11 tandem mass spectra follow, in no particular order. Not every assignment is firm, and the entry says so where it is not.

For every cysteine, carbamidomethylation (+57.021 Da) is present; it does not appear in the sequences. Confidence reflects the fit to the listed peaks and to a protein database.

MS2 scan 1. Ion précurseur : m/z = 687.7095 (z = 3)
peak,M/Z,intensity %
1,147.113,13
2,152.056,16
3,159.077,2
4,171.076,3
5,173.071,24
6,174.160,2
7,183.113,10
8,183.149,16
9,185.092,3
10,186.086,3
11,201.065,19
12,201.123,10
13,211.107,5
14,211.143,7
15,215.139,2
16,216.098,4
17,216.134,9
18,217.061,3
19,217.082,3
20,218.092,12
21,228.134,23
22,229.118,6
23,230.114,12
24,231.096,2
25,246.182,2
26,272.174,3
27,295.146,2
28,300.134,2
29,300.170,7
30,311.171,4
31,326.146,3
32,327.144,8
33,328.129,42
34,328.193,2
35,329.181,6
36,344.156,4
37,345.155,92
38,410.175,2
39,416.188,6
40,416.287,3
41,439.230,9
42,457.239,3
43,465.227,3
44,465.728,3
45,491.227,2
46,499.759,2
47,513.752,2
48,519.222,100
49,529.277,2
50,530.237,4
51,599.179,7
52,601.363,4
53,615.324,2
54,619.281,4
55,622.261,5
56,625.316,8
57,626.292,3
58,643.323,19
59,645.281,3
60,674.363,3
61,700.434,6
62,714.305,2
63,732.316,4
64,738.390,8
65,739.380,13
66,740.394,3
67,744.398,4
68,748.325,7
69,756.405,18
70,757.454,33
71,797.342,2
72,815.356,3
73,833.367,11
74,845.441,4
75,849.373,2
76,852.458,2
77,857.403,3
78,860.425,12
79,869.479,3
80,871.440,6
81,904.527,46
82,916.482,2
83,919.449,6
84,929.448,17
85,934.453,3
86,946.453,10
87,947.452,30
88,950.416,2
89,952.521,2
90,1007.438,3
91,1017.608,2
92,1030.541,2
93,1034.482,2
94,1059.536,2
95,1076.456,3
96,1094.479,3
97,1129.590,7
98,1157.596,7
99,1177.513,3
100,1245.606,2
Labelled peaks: y1 (147.113) | y2 (246.182) | y4 (416.287) | y6 (601.363) | y7 (700.434) | y8 (757.454) | y9 (904.527) | y10 (1017.608) | b5 (674.363) | b7 (860.425) | b8 (947.452) | b10 (1157.596) | b8-H2O (929.448) | b8-H2O^2 (465.227) | b9-H2O^2 (513.752) | b8-H2O^2 M+1 (465.728)
Top candidate: LRQEFGESPIFGVNAGLVK (very high)

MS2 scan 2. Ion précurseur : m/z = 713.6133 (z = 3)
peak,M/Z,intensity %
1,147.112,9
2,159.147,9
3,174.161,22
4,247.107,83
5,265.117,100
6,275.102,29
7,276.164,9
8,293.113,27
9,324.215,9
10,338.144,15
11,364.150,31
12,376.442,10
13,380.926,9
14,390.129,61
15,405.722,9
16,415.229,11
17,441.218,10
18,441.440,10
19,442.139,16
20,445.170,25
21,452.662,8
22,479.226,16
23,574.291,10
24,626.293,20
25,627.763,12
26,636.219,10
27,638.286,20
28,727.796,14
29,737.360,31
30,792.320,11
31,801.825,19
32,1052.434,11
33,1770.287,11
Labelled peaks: y1 (147.112) | y4 (479.226) | y5 (626.293) | b2 (293.113) | y4-CH4SO (415.229) | y13-NH3^2 (792.320) | b2-H2O (275.102) | b3-H2O (390.129) | a2 (265.117) | int(AEH) (338.144)
Top candidate: EYDMFAEHTCNDFGM(ox)QK (high)

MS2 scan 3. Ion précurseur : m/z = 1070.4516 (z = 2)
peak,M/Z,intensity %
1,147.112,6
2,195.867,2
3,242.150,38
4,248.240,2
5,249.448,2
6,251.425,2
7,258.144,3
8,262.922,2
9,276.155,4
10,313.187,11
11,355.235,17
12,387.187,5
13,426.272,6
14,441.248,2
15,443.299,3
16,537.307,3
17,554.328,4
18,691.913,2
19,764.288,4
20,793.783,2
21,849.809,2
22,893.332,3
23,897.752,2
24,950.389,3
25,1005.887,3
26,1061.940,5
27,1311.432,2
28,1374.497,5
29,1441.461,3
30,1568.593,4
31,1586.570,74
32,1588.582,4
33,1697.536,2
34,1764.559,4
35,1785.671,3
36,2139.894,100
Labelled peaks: y1 (147.112) | y2 (276.155) | y6 (764.288) | y11 (1374.497) | y13 (1586.570) | y13^2 (793.783) | y15 (1785.671) | y15^2 (893.332) | b2 (242.150) | b3 (355.235) | b4 (426.272) | b5 (554.328) | y2-H2O (258.144) | y3-H2O (387.187) | y13-H2O (1568.593) | b5-NH3 (537.307) | precursor-NH3^2 (1061.940) | precursor (2139.894) | int(QLA) (313.187) | int(QLAQ) (441.248)
Top candidate: LQLAQPDHDNEDDEDEEK (high)

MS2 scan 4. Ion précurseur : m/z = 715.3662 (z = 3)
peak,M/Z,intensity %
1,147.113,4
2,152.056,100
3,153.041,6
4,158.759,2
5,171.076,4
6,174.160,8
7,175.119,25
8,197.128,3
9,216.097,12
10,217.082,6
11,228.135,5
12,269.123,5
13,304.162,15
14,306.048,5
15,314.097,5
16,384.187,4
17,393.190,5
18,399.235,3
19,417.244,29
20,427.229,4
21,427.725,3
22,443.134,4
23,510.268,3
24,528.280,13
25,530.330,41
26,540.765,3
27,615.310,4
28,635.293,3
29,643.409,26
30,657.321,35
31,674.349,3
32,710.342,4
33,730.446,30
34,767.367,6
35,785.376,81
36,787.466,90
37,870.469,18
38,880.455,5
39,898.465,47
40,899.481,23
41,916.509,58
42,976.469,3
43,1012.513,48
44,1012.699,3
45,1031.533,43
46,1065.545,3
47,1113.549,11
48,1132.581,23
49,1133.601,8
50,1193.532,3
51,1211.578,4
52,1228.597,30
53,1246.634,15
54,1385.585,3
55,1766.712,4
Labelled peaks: y1 (175.119) | y2 (304.162) | y3 (417.244) | y4 (530.330) | y5 (643.409) | y6 (730.446) | y7 (787.466) | y8 (916.509) | y9 (1031.533) | y10 (1132.581) | y11 (1246.634) | b3 (399.235) | b4 (528.280) | b5 (657.321) | b6 (785.376) | b6^2 (393.190) | b7 (898.465) | b8 (1012.513) | b9 (1113.549) | b10 (1228.597) | y8-NH3 (899.481) | y11-NH3^2 (615.310) | b2-NH3 (269.123) | b4-H2O (510.268) | b6-H2O (767.367) | b6-H2O^2 (384.187) | b7-H2O (880.455) | b17-H2O^2 (976.469) | a7 (870.469) | int(NT) (216.097) | int(TD) (217.082) | int(LN) (228.135)
Top candidate: ERLEEQLNTDEGSLLLER (very high)

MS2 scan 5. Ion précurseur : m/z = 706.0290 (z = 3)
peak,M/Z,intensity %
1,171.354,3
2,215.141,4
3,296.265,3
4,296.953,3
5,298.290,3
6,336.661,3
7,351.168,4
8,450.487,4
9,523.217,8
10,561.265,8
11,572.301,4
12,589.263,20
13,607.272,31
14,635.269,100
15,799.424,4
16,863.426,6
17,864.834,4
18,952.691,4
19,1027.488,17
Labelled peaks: y3 (351.168) | y5 (523.217) | y8 (863.426) | b9 (1027.488) | y6-CH4SO (572.301)
Top candidate: EQFHATAIEILNLLGDGM(ox)K (low)

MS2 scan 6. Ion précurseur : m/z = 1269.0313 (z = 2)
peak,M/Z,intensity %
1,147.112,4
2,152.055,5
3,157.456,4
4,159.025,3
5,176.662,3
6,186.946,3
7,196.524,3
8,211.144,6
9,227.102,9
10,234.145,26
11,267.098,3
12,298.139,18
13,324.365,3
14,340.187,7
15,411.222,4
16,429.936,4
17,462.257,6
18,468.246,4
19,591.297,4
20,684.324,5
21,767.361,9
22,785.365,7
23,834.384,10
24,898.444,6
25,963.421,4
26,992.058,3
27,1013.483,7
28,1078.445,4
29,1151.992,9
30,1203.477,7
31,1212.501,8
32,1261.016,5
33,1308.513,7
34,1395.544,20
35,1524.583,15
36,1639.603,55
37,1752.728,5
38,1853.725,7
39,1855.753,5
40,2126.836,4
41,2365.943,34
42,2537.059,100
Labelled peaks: y1 (147.112) | y2 (234.145) | y4 (462.257) | y5 (591.297) | y7 (834.384) | y8 (963.421) | y9 (1078.445) | y11 (1308.513) | y12 (1395.544) | y13 (1524.583) | y14 (1639.603) | y16 (1853.725) | y19 (2126.836) | y22^2 (1212.501) | b2 (211.144) | b3 (340.187) | b4 (411.222) | b5 (468.246) | b7 (684.324) | b8 (785.365) | b9 (898.444) | b10 (1013.483) | y22-H2O^2 (1203.477) | b8-H2O (767.361) | precursor (2537.059) | int(PE) (227.102) | int(PEA) (298.139)
Top candidate: LPEAGSETIDESDDDEENEEVSK (very high)

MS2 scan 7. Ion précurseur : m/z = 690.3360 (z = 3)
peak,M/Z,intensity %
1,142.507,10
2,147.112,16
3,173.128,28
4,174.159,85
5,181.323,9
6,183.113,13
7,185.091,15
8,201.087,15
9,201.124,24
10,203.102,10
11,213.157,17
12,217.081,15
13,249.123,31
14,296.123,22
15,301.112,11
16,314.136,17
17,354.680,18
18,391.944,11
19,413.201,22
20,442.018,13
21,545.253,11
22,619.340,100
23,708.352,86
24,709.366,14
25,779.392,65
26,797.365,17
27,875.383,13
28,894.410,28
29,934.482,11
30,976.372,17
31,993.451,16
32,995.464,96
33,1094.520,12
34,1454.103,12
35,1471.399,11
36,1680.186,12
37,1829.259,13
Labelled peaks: y1 (147.112) | y6 (708.352) | y6^2 (354.680) | y7 (779.392) | y8 (894.410) | y9 (995.464) | y10 (1094.520) | b3-H2O (314.136) | b4-H2O (413.201) | a2 (203.102)
Top candidate: ETTVATTAAEVTDAPESTFK (high)

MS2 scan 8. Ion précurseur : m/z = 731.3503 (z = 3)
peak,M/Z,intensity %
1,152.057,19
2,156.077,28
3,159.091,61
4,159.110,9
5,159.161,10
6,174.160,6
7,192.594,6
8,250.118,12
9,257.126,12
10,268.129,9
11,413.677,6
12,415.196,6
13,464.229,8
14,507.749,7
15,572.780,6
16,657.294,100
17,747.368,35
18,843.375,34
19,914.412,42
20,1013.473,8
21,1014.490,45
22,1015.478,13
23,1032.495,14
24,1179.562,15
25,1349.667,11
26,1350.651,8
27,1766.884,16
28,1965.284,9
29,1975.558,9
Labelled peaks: y17^2 (1032.495) | b3^2 (159.091) | b8^2 (464.229) | b9 (1014.490) | b9^2 (507.749)
Top candidate: KSTHETRSSQSFNCNRPR (low)

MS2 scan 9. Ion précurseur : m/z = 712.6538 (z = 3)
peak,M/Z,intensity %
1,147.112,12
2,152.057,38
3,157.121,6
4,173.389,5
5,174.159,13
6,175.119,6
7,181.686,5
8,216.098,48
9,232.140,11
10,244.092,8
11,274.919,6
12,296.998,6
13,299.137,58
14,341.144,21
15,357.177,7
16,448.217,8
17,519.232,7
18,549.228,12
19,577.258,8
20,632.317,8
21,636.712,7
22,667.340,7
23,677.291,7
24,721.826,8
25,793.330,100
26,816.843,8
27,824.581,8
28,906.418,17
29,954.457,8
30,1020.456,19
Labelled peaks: y1 (175.119) | y2 (232.140) | y4 (448.217) | y5 (577.258) | y7 (793.330) | y8 (906.418) | y9 (1020.456) | b2 (216.098) | b5 (549.228) | b6 (677.291) | y13-NH3^2 (721.826) | int(EN) (244.092) | int(PEN) (341.144) | int(PENVNI) (667.340)
Top candidate: SQFDAQPENVNISEESEGR (very high)

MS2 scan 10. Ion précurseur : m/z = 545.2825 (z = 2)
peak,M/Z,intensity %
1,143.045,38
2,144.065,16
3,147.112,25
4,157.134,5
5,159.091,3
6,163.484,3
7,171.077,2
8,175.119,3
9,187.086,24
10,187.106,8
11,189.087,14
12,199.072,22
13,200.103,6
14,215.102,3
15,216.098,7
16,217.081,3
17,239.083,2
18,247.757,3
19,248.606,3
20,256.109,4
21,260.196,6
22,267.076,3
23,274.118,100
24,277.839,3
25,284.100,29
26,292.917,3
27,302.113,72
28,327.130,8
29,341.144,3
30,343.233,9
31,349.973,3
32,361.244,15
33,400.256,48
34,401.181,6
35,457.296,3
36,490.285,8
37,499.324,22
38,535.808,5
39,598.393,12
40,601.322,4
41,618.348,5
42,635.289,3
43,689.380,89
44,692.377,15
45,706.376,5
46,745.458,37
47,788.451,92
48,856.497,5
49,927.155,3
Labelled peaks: y1 (147.112) | y2 (260.196) | y3 (361.244) | y4 (490.285) | y5 (618.348) | y6 (689.380) | y7 (788.451) | b2 (302.113) | b3 (401.181) | y3-H2O (343.233) | y5-NH3 (601.322) | b2-H2O (284.100) | a2 (274.118) | int(AQ) (200.103) | Imm-W (159.091)
Top candidate: DWVAQETLK (very high)

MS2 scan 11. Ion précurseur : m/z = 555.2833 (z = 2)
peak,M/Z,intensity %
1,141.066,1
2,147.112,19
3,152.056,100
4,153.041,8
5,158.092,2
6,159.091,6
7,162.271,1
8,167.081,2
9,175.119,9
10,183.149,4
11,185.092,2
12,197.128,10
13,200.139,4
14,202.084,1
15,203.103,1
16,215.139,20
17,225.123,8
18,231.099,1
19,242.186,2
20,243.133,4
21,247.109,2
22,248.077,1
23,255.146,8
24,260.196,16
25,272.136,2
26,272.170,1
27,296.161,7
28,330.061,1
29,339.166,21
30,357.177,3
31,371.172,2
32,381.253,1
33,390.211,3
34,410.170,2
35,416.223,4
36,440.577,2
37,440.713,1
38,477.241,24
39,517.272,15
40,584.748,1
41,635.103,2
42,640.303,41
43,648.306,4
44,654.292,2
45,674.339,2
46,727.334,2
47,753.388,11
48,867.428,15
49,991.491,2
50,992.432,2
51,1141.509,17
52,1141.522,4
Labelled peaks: y1 (175.119) | y3 (390.211) | y4 (477.241) | y5 (640.303) | y6 (753.388) | y7 (867.428) | b2 (243.133) | b3 (357.177) | y1-NH3 (158.092) | y2-NH3 (272.136) | b2-H2O (225.123) | b3-H2O (339.166) | a2 (215.139)
Top candidate: ELNLYSTNR (very high)

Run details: The sample was obtained from Caenorhabditis elegans. Proteins were digested with trypsin. Spectra from Q Exactive. These are deconvoluted peaks, so an ion of higher charge, the precursor included, can appear at its 1+ m/z.